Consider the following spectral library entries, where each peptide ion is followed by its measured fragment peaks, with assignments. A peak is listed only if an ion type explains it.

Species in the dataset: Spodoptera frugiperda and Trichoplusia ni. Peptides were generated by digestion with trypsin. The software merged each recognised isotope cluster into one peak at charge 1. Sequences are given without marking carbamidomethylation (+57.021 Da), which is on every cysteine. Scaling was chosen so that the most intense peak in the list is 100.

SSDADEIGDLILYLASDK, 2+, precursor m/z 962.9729
[
mz 129.102, rel 49, ann y1-H2O;
mz 130.086, rel 33, ann y1-NH3;
mz 136.076, rel 17, ann imm Y;
mz 147.113, rel 53, ann y1;
mz 157.061, rel 24, ann b2-H2O;
mz 159.076, rel 8, ann internal-AS;
mz 171.113, rel 14, ann internal-IG;
mz 175.071, rel 18, ann b2;
mz 187.071, rel 32, ann internal-DA;
mz 203.066, rel 14, ann internal-SD;
mz 243.133, rel 8, ann internal-EI;
mz 245.076, rel 33, ann internal-DE;
mz 262.139, rel 25, ann y2;
mz 272.089, rel 40, ann b3-H2O;
mz 274.102, rel 8, ann internal-SDA;
mz 277.155, rel 16, ann internal-LY;
mz 286.140, rel 19, ann internal-IGD;
mz 290.098, rel 56, ann b3;
mz 302.097, rel 30, ann internal-DAD;
mz 316.114, rel 21, ann internal-ADE;
mz 349.171, rel 45, ann y3;
mz 358.161, rel 7, ann internal-DEI;
mz 389.132, rel 16, ann internal-SDAD;
mz 399.225, rel 28, ann internal-IGDL;
mz 420.208, rel 45, ann y4;
mz 429.199, rel 8, ann internal-ADEI;
mz 431.144, rel 15, ann internal-DADE;
mz 458.151, rel 17, ann b5-H2O;
mz 476.162, rel 28, ann b5;
mz 533.292, rel 51, ann y5;
mz 587.196, rel 17, ann b6-H2O;
mz 605.205, rel 9, ann b6;
mz 696.354, rel 60, ann y6;
mz 809.448, rel 40, ann y7;
mz 922.526, rel 17, ann y8;
mz 954.456, rel 9, ann p-NH3(2+);
mz 1207.658, rel 100, ann y11;
mz 1320.735, rel 30, ann y12
]
Assignment confidence: secure

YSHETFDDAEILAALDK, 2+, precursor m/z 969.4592
[
mz 110.072, rel 100, ann imm H;
mz 120.081, rel 10, ann imm F;
mz 129.102, rel 26, ann y1-H2O;
mz 130.086, rel 21, ann y1-NH3;
mz 136.076, rel 21, ann imm Y;
mz 147.113, rel 38, ann y1;
mz 185.129, rel 10, ann internal-LA;
mz 225.098, rel 21, ann internal-SH;
mz 239.114, rel 14, ann internal-HE-CO;
mz 244.129, rel 8, ann y2-H2O;
mz 249.099, rel 16, ann internal-HE-H2O;
mz 256.166, rel 11, ann internal-LAA;
mz 262.140, rel 63, ann y2;
mz 267.109, rel 51, ann internal-HE;
mz 350.145, rel 6, ann internal-HET-H2O;
mz 354.140, rel 13, ann internal-SHE;
mz 368.157, rel 6, ann internal-HET;
mz 370.151, rel 43, ann b3-H2O;
mz 371.193, rel 7, ann internal-AALD;
mz 375.224, rel 36, ann y3;
mz 388.161, rel 55, ann b3;
mz 446.261, rel 47, ann y4;
mz 489.209, rel 15, ann a4;
mz 517.203, rel 32, ann b4;
mz 517.297, rel 43, ann y5;
mz 600.241, rel 14, ann b5-H2O;
mz 618.251, rel 15, ann b5;
mz 630.381, rel 31, ann y6;
mz 743.466, rel 13, ann y7;
mz 747.310, rel 8, ann b6-H2O;
mz 765.322, rel 6, ann b6;
mz 872.511, rel 5, ann y8;
mz 880.344, rel 7, ann b7;
mz 943.553, rel 10, ann y9;
mz 995.372, rel 10, ann b8;
mz 1066.409, rel 16, ann b9;
mz 1173.600, rel 14, ann y11;
mz 1177.441, rel 14, ann b10-H2O;
mz 1195.453, rel 64, ann b10;
mz 1290.524, rel 11, ann b11-H2O;
mz 1308.539, rel 34, ann b11;
mz 1320.672, rel 16, ann y12;
mz 1421.709, rel 30, ann y13;
mz 1550.758, rel 14, ann y14;
mz 1669.805, rel 6, ann y15-H2O;
mz 1687.821, rel 18, ann y15
]
Assignment confidence: secure

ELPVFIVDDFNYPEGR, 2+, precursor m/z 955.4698
[
mz 120.081, rel 16, ann imm F;
mz 136.076, rel 13, ann imm Y;
mz 169.134, rel 85, ann internal-PV-CO;
mz 175.119, rel 14, ann y1;
mz 183.149, rel 4, ann internal-LP-CO;
mz 197.129, rel 88, ann internal-PV;
mz 211.144, rel 5, ann internal-LP;
mz 215.139, rel 32, ann a2;
mz 225.123, rel 5, ann b2-H2O;
mz 227.104, rel 5, ann internal-PE;
mz 232.140, rel 27, ann y2;
mz 233.166, rel 17, ann internal-FI-CO;
mz 243.134, rel 23, ann b2;
mz 261.160, rel 16, ann internal-FI;
mz 322.176, rel 15, ann b3-H2O;
mz 340.187, rel 16, ann b3;
mz 344.198, rel 75, ann internal-PVF;
mz 360.227, rel 4, ann internal-VFI;
mz 361.181, rel 4, ann y3;
mz 421.246, rel 15, ann b4-H2O;
mz 439.260, rel 5, ann b4;
mz 441.208, rel 12, ann y4-NH3;
mz 457.283, rel 19, ann internal-LPVF;
mz 458.235, rel 53, ann y4;
mz 556.352, rel 3, ann internal-PVFIV;
mz 558.327, rel 4, ann a5;
mz 568.313, rel 7, ann b5-H2O;
mz 586.324, rel 12, ann b5;
mz 621.300, rel 17, ann y5;
mz 735.342, rel 14, ann y6;
mz 882.410, rel 62, ann y7;
mz 997.438, rel 46, ann y8;
mz 1112.464, rel 62, ann y9;
mz 1211.532, rel 100, ann y10;
mz 1324.618, rel 58, ann y11;
mz 1471.686, rel 67, ann y12;
mz 1570.751, rel 10, ann y13
]
Assignment confidence: secure

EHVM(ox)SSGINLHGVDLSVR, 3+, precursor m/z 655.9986
[
mz 110.072, rel 100, ann imm H;
mz 158.092, rel 7, ann y1-NH3;
mz 175.119, rel 58, ann y1;
mz 201.123, rel 10, ann internal-LS;
mz 239.114, rel 7, ann a2;
mz 249.098, rel 73, ann b2-H2O;
mz 258.145, rel 15, ann internal-SGI;
mz 267.109, rel 64, ann b2;
mz 348.165, rel 20, ann b3-H2O;
mz 366.177, rel 23, ann b3;
mz 474.303, rel 38, ann y4;
mz 495.201, rel 7, ann b4-H2O;
mz 589.334, rel 11, ann y5;
mz 745.420, rel 82, ann y7;
mz 882.478, rel 80, ann y8;
mz 995.565, rel 10, ann y9;
mz 1109.606, rel 19, ann y10;
mz 1366.745, rel 8, ann y13;
mz 1453.776, rel 13, ann y14;
mz 1536.815, rel 16, ann y15-CH4SO;
mz 1635.875, rel 8, ann y16-CH4SO
]
Assignment confidence: secure